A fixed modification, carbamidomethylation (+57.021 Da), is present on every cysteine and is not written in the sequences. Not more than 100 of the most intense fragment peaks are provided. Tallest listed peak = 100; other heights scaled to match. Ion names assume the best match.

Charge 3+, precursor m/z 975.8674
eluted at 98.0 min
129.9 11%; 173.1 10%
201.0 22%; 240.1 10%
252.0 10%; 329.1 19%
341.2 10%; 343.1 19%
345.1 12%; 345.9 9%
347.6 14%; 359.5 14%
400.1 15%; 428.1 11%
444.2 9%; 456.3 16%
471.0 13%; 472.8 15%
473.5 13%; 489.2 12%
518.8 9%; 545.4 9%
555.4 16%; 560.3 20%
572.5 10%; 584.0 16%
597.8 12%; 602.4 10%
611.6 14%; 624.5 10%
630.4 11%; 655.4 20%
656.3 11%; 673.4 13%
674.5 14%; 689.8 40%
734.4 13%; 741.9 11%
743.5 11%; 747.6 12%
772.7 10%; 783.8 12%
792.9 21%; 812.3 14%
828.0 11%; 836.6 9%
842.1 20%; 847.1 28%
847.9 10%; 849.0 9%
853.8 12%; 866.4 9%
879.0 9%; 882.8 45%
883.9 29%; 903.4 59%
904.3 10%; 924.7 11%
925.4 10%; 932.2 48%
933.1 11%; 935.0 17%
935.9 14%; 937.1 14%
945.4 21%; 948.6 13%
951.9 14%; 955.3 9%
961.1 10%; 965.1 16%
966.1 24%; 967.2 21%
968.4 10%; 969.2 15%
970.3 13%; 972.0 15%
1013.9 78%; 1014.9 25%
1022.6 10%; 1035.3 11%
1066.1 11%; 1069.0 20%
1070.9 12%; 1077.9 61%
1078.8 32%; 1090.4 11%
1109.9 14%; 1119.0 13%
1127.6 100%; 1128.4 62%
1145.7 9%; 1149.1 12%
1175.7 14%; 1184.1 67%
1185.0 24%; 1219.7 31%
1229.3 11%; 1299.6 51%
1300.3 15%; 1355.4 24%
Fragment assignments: 611.6 y11++; 689.8 y12++ +R; 847.1 y15++ +AED; 882.8 y16++ +A; 932.2 y17++ +V; 1013.9 y18++ +Y; 1077.9 y19++ +Q; 1127.6 y20++ +V; 1184.1 y21++ +L; 1219.7 y22++ +A; 1299.6 y23++ +C; 201.0 b2+ +AE; 329.1 b3+ +Q; 489.2 b4+ +C; 560.3 b5+ +A; 673.4 b6+ +L; 341.2 y3-H2O+; 655.4 b6-H2O+; 173.1 a2+; 656.3 b6-H2O+ isotope
Suggested sequence: AEQCALVQYVAAEDRPNLNLVVIVLK [0.99]
Modified residues: only the fixed ones
Monoisotopic mass: 2924.5794 Da
Mass error: +0.3 ppm
Share of listed intensity explained: 37%
Backbone bonds with an ion: 12 of 25
Measured neutral mass: 2924.580 Da
Order not fixed by the main ion series: A1-E2, A12-D14, P16-K26

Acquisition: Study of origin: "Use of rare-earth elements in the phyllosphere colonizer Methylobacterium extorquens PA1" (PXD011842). Organism(s): Methylorubrum extorquens PA1. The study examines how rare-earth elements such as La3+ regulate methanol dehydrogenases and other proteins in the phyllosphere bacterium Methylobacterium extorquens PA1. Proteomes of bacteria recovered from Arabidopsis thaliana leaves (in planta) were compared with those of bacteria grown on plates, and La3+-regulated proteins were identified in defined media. Experimental condition: strain: PA1; material: bacterial cells. Proteins were proteolysed with trypsin. The instrument was Orbitrap Fusion, and the fragmentation method was HCD. Low-resolution MS/MS; allow 0.5 m/z on fragment masses.